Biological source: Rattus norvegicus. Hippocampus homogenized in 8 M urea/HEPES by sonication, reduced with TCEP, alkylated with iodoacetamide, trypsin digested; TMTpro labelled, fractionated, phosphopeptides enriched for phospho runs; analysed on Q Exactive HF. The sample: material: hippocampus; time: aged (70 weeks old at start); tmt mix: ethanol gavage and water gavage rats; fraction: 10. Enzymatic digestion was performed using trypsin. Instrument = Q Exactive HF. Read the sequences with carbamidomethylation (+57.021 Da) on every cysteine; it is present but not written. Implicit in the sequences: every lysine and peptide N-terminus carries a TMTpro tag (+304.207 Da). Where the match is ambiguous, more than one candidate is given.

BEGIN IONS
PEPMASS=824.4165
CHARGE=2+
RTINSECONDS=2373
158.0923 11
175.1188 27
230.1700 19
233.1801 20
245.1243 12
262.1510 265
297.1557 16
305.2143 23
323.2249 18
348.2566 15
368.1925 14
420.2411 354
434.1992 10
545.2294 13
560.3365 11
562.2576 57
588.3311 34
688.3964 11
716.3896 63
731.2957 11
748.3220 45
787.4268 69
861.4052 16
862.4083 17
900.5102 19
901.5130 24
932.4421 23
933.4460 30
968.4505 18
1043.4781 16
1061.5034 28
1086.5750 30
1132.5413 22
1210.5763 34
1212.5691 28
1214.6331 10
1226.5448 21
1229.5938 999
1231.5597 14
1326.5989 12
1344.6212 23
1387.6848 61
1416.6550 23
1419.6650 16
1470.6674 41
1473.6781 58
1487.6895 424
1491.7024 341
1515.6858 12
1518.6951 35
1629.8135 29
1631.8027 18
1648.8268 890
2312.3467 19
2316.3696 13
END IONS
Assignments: 158.0923 [y1-17] | 175.1188 [y1] | 245.1243 [y2-17] | 262.1510 [y2] | 297.1557 [int. PAQ] | 305.2143 [tag ion] | 368.1925 [int. PAQA] | 420.2411 [b1] | 434.1992 [y4] | 545.2294 [y5-17] | 560.3365 [a3] | 562.2576 [y5] | 588.3311 [b3] | 688.3964 [a4] | 716.3896 [b4] | 731.2957 [y7-17] | 748.3220 [y7] | 787.4268 [b5] | 861.4052 [y8] | 862.4083 [y8 isotope] | 900.5102 [b6] | 932.4421 [y9] | 1043.4781 [y10-17] | 1086.5750 [b8] | 1210.5763 [y12-18] | 1214.6331 [b9]
Sequences that fit: {"DPAQALGEQGDSR": "confident"}
Mods: only the fixed ones | Formula: C61[13C]7H111N19[15N]2O26 | Calculated monoisotopic mass: 1646.8185 Da | Error: -0.0 ppm | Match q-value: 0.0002 | Observed mass: 1646.818 Da | Residues the ladder does not order: P2-A3, G7-E8, G10-D11